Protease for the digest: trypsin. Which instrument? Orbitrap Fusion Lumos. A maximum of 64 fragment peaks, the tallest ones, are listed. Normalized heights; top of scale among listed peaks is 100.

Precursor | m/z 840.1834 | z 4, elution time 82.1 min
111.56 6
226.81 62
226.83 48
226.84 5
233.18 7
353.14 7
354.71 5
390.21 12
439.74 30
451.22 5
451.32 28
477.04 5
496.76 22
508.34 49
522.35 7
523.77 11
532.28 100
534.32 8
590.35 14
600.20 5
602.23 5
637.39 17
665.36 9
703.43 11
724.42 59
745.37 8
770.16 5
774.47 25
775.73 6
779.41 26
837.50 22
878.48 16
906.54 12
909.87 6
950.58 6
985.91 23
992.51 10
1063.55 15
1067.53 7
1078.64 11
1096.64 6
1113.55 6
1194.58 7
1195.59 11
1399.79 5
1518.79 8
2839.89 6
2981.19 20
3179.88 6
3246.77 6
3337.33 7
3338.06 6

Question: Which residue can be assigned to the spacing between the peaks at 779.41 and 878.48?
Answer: The observed gap, 99.07, agrees with the residue mass of valine (V), 99.07.

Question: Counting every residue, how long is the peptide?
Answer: 28 residues in total.

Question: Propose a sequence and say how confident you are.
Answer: [TMTpro]-ATGMNVNAMLSGPM[Oxidation]GGDQQVGALISEGK[TMTpro]
Posterior probability: 90%
Close rivals: [TMTpro]-ATGMNVNAM[Oxidation]LSGPMGGDQQVGALISEGK[TMTpro] [10%]

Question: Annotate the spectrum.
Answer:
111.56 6 ?
226.81 62 ?
226.83 48 ?
226.84 5 ?
233.18 7 ?
353.14 7 ?
354.71 5 ?
390.21 12 ?
439.74 30 ?
451.22 5 ?
451.32 28 y1
477.04 5 ?
496.76 22 ?
508.34 49 y2
522.35 7 ?
523.77 11 ?
532.28 100 ?
534.32 8 b3
590.35 14 ?
600.20 5 ?
602.23 5 int. PM[Oxidation]GGDQ
637.39 17 y3
665.36 9 b4
703.43 11 ?
724.42 59 y4
745.37 8 ?
770.16 5 ?
774.47 25 ?
775.73 6 ?
779.41 26 b5
837.50 22 y5
878.48 16 b6
906.54 12 ?
909.87 6 ?
950.58 6 y6
985.91 23 ?
992.51 10 b7
1063.55 15 b8
1067.53 7 ?
1078.64 11 y8
1096.64 6 ?
1113.55 6 ?
1194.58 7 b9
1195.59 11 ?
1399.79 5 ?
1518.79 8 ?
2839.89 6 ?
2981.19 20 ?
3179.88 6 ?
3246.77 6 ?
3337.33 7 ?
3338.06 6 ?

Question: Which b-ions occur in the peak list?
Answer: b3, b4, b5, b6, b7, b8 and b9.

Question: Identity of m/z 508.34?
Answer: At m/z 508.34: y2, corresponding to the last 2 residues (GK), charge 1+.

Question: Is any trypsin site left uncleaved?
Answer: Count: 0.

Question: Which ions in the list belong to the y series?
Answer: y1, y2, y3, y4, y5, y6 and y8.